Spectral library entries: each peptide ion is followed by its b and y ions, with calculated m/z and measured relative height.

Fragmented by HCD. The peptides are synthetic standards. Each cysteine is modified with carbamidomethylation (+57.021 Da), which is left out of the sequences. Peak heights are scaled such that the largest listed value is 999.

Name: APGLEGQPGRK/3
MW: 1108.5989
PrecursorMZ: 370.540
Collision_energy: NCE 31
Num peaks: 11
147.113 125 y1+
169.097 125 b2+
226.119 61 b3+
229.148 238 y4++
360.235 118 y3+
386.209 124 y7++
457.288 999 y4+
471.262 512 y9++
519.788 157 y10++
642.368 186 y6+
771.411 157 y7+

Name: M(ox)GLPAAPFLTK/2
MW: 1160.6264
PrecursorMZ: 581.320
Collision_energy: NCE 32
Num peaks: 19
147.113 15 y1+
205.064 506 b2+
248.160 38 y2+
318.148 833 b3+
361.245 36 y3+
415.201 3 b4+
422.750 142 y8++
479.292 5 y9++
486.238 3 b5+
508.313 13 y4+
557.275 7 b6+
605.366 315 y5+
676.403 115 y6+
747.440 60 y7+
801.396 2 b8+
844.493 999 y8+
914.480 1 b9+
957.577 14 y9+
1014.598 16 y10+

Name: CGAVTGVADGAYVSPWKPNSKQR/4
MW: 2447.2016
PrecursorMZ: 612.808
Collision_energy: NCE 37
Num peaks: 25
175.119 193 y1+
218.059 124 b2+
289.096 315 b3+
303.178 50 y2+
365.204 36 y6++
380.881 49 y9+++
388.165 67 b4+
429.251 139 y7++
522.291 72 y8++
546.234 296 b6+
570.817 370 y9++
614.333 481 y10++
645.302 210 b7+
663.867 92 y11++
716.340 50 b8+
729.400 999 y6+
745.399 199 y12++
809.428 107 y14++
857.495 218 y7+
866.942 70 y15++
888.388 72 b10+
959.425 39 b11+
1043.574 101 y8+
1140.627 292 y9+
1227.659 140 y10+

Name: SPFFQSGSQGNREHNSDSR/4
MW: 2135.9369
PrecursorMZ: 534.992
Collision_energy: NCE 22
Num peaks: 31
185.092 215 b2+
262.151 324 y2+
332.160 166 b3+
377.178 44 y3+
433.864 29 y11+++
462.875 46 y12+++
464.210 68 y4+
479.229 91 b4+
481.882 78 y13+++
510.893 340 y14+++
520.571 99 b14+++
553.579 469 y15+++
557.753 31 y9++
558.585 70 b15+++
578.253 101 y5+
586.264 199 y10++
587.596 25 b16+++
602.602 820 y16+++
607.287 62 b5+
625.938 318 b17+++
650.293 146 y11++
651.625 999 y17+++
683.976 69 y18+++
693.809 48 y12++
694.320 102 b6+
722.320 74 y13++
751.341 30 b7+
765.836 221 y14++
780.353 36 b14++
829.865 101 y15++
903.399 21 y16++

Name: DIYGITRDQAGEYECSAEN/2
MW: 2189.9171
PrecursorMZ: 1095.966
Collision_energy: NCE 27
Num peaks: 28
133.061 262 y1+
229.118 326 b2+
262.103 473 y2+
333.140 303 y3+
392.182 112 b3+
420.173 361 y4+
449.203 617 b4+
562.287 168 b5+
580.203 594 y5+
660.315 244 b12++
663.335 144 b6+
709.246 243 y6+
741.847 122 b13++
806.368 269 b14++
819.436 453 b7+
872.309 267 y7+
886.383 124 b15++
934.463 365 b8+
965.418 80 b17++
981.910 70 y17++
1058.373 104 y9+
1062.521 732 b9+
1129.410 132 y10+
1133.559 999 b10+
1190.580 259 b11+
1319.623 963 b12+
1482.686 255 b13+
1611.729 86 b14+

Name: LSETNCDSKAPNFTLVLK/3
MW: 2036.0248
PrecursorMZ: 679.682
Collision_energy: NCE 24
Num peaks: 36
147.113 66 y1+
201.123 357 b2+
260.197 81 y2+
330.166 55 b3+
359.265 26 y3+
431.214 51 b4+
466.284 353 y8++
472.349 23 y4+
501.803 56 y9++
518.224 19 b9++
545.257 48 b5+
553.743 88 b10++
565.850 22 y10++
573.397 49 y5+
602.269 8 b11++
609.366 144 y11++
666.880 106 y12++
720.465 48 y6+
746.895 210 y13++
783.349 14 b14++
803.917 324 y14++
820.314 41 b7+
834.508 46 y7+
839.891 18 b15++
854.440 642 y15++
889.425 25 b16++
907.346 22 b8+
918.962 861 y16++
931.561 331 y8+
945.967 18 b17++
962.478 999 y17++
1002.598 85 y9+
1035.441 24 b9+
1106.478 69 b10+
1130.693 10 y10+
1217.725 15 y11+

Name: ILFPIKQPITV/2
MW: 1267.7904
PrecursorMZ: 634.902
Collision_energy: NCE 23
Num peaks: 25
118.086 18 y1+
219.134 396 y2+
227.175 728 b2+
374.244 286 b3+
399.758 5 y7++
420.771 13 b7++
429.271 93 y4+
448.284 407 y8++
469.297 95 b8++
471.297 18 b4+
521.818 937 y9++
525.839 56 b9++
557.329 30 y5+
576.363 112 b10++
584.381 23 b5+
685.424 57 y6+
712.476 20 b6+
798.508 35 y7+
840.534 163 b7+
895.561 999 y8+
937.587 13 b8+
1042.630 320 y9+
1050.671 355 b9+
1151.719 21 b10+
1155.714 8 y10+

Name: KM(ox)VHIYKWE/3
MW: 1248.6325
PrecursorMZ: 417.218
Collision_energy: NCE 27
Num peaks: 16
148.060 999 y1+
256.636 243 b4++
334.140 363 y2+
369.695 255 y5++
375.206 124 b3+
438.224 191 y6++
458.757 57 b7++
462.235 241 y3+
487.758 198 y7++
512.265 528 b4+
551.797 193 b8++
561.276 317 y8++
625.298 726 y4+
738.382 224 y5+
788.412 80 b6+
875.441 113 y6+

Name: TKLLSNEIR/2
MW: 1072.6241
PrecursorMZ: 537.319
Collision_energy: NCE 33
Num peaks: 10
175.119 231 y1+
230.150 391 b2+
288.203 164 y2+
343.234 184 b3+
456.318 67 b4+
486.795 149 y8++
531.289 78 y4+
618.321 413 y5+
731.405 699 y6+
844.489 999 y7+

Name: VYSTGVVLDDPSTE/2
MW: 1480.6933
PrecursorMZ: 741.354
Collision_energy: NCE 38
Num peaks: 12
148.060 999 y1+
249.108 995 y2+
263.139 397 b2+
336.140 124 y3+
350.171 147 b3+
433.193 938 y4+
508.240 270 b5+
548.220 112 y5+
607.309 212 b6+
706.377 71 b7+
776.331 40 y7+
819.461 41 b8+

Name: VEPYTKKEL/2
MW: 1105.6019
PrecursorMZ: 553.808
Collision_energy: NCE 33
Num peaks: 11
132.102 19 y1+
229.118 268 b2+
389.239 81 y3+
391.226 27 y6++
439.753 999 y7++
504.274 11 y8++
517.334 63 y4+
618.382 276 y5+
781.445 147 y6+
878.498 431 y7+
1007.541 9 y8+

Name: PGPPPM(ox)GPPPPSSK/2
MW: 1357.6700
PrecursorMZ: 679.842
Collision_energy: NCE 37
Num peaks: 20
147.113 302 y1+
155.081 999 b2+
234.145 245 y2+
252.134 300 b3+
349.187 258 b4+
418.230 251 y4+
505.752 199 y10++
515.282 347 y5+
554.279 869 y11++
593.275 119 b6+
602.805 650 y12++
612.335 328 y6+
631.316 50 y13++
650.297 209 b7+
709.388 319 y7+
766.409 286 y8+
844.402 71 b9+
913.445 88 y9+
1010.498 360 y10+
1107.550 335 y11+

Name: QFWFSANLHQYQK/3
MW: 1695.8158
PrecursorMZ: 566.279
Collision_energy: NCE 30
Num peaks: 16
147.113 596 y1+
276.134 275 b2+
352.180 78 y5++
438.235 193 y3+
462.214 52 b3+
465.743 93 y7++
501.262 281 y8++
544.778 999 y9++
618.312 974 y10++
703.352 967 y5+
711.352 400 y11++
767.351 171 b6+
816.436 104 y6+
930.479 217 y7+
1001.516 76 y8+
1088.548 344 y9+